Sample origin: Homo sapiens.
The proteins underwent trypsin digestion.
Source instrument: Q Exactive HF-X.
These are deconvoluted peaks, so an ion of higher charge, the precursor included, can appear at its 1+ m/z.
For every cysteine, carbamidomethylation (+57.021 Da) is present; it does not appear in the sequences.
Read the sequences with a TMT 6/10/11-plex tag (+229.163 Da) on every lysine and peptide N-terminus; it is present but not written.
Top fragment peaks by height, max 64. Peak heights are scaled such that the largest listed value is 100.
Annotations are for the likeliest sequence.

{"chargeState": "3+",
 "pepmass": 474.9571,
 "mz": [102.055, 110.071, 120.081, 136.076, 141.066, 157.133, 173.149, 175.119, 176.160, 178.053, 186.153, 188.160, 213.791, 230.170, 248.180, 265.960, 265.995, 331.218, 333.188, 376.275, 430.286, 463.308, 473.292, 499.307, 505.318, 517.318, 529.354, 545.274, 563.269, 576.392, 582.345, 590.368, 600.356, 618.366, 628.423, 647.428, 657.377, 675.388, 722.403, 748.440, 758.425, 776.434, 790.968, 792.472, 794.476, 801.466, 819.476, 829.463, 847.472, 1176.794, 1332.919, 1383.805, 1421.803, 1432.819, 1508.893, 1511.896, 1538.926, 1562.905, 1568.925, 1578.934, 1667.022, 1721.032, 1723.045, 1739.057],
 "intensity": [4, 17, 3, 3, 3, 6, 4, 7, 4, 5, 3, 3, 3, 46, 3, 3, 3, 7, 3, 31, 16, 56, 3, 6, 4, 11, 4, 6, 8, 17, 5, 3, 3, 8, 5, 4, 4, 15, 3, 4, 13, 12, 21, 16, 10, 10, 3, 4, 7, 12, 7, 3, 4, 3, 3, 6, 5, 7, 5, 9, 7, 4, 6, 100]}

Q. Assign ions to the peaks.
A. 376.28 y1 +K; 463.31 y2 +S; 576.39 y3 +L; 647.43 y4 +A; 331.22 b1 +T; 430.29 b2 +V; 517.32 b3 +S; 618.37 b4 +T; 675.39 b5 +G; 776.43 b6 +T; 847.47 b7 +A; 499.31 b3-H2O; 600.36 b4-H2O; 657.38 b5-H2O; 758.43 b6-H2O; 829.46 b7-H2O; 590.37 a4; 748.44 a6; 819.48 a7; 230.17 whole tag

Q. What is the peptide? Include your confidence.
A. TVSTGTALSK
Confidence: 0.99

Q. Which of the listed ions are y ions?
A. y1, y2, y3 and y4.